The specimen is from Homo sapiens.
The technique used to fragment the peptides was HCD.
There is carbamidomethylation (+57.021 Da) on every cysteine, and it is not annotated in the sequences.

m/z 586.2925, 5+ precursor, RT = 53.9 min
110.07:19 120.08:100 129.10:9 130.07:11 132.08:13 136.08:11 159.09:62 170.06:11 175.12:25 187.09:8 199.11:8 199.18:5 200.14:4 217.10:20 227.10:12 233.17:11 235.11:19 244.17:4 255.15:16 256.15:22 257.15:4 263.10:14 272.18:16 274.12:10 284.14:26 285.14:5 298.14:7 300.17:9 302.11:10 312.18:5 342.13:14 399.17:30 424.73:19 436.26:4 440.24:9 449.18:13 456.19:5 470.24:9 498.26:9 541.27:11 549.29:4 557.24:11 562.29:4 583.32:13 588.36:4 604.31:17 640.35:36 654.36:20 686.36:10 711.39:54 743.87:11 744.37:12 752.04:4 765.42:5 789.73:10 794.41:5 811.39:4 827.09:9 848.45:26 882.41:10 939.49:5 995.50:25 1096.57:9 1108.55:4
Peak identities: 175.12 -> y1; 312.18 -> y2; 440.24 -> y3; 640.35 -> y5; 711.39 -> y6; 848.45 -> y7; 424.73 -> y7^2+; 498.26 -> y8^2+; 1096.57 -> y9; 686.36 -> y11^2+; 743.87 -> y12^2+; 827.09 -> y21^3+; 263.10 -> b2; 449.18 -> b3; 604.31 -> y10-NH3^2+; 744.37 -> b6-H2O; 235.11 -> a2; 199.11 -> internal PE-CO; 227.10 -> internal PE; 272.18 -> internal WL-CO; 274.12 -> internal DW-CO; 300.17 -> internal WL; 302.11 -> internal DW; 342.13 -> internal PED; 470.24 -> internal SRPE; 110.07 -> Imm-H; 120.08 -> Imm-F; 159.09 -> Imm-W
Hits:
1. FDWLLSRPEAPEDFQTFHASLQHR: 99%
Modified residues: none
Elemental formula: C134H191N37O38
Calculated monoisotopic mass: 2926.4151 Da
Bonds covered: 12 of 23
Taxon: Homo sapiens
Measured neutral mass: 2926.426 Da